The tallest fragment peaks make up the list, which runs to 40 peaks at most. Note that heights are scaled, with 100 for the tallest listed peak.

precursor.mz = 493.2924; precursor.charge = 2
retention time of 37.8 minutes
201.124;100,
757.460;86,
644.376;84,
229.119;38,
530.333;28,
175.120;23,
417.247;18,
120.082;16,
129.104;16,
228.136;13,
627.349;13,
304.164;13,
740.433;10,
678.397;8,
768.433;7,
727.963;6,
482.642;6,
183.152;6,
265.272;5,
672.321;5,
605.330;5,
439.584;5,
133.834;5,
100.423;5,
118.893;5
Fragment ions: 175.12: y1; 304.16: y2; 417.25: y3; 530.33: y4; 644.38: y5; 757.46: y6; 229.12: b2; 627.35: y5-17; 740.43: y6-17; 201.12: a2; 228.14: LN internal
Putative peptide: DLLNLLER
Assignment confidence: near certain
Modifications: none
Formula: C43H76N12O14
Calculated monoisotopic mass: 984.5604 Da
Cleavages seen: 6 of 7
From protein: Sulfite reductase (NADPH) (DEACI_0668, A0A8S0W6P1)
Location: 36-43
Species: Acididesulfobacillus acetoxydans
Measured neutral mass: 984.570 Da

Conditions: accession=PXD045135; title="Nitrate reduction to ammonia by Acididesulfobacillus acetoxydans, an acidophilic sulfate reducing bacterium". Taxon: Acididesulfobacillus acetoxydans. Sample details: strain: DSM 29876; material: cells; medium: anoxic basal medium with glycerol and yeast extract; time: mid-exponential phase; treatment: sulfate as electron acceptor (20 mM sulfate). Proteins were digested with trypsin. Measured on Orbitrap Exploris 480 (HCD).